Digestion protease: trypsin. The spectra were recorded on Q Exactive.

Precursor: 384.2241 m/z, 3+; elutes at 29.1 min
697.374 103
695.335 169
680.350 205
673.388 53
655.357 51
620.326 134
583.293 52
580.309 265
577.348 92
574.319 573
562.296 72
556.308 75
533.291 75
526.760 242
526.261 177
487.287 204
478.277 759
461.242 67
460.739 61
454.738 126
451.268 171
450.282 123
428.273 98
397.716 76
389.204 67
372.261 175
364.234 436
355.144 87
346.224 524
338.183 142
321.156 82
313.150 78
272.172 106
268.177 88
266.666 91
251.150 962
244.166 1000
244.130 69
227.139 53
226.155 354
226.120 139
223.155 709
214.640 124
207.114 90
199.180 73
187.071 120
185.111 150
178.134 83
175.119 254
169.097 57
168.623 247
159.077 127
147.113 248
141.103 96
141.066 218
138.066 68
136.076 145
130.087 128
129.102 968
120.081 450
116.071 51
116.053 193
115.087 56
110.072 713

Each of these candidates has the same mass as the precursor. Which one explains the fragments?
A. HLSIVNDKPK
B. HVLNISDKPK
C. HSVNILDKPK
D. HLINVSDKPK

HLINVSDKPK, listed as D. Counting the matched b and y ions gives 7 for A, 6 for B, 4 for C and 10 for D.

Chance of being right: 99%
Matched peaks: y2 = 244.166, y1-H2O = 129.102, b2 = 251.150, b4 = 478.277, imm(H) = 110.072, a2 = 223.155, y5 = 574.319, b3-H2O = 346.224, b3 = 364.234, y2-H2O = 226.155, y1 = 147.113, y4 = 487.287, y3 = 372.261, y1-NH3 = 130.087, a4 = 450.282, b5 = 577.348, y5-H2O = 556.308, int. DK = 244.130, y2-NH3 = 227.139, y6 = 673.388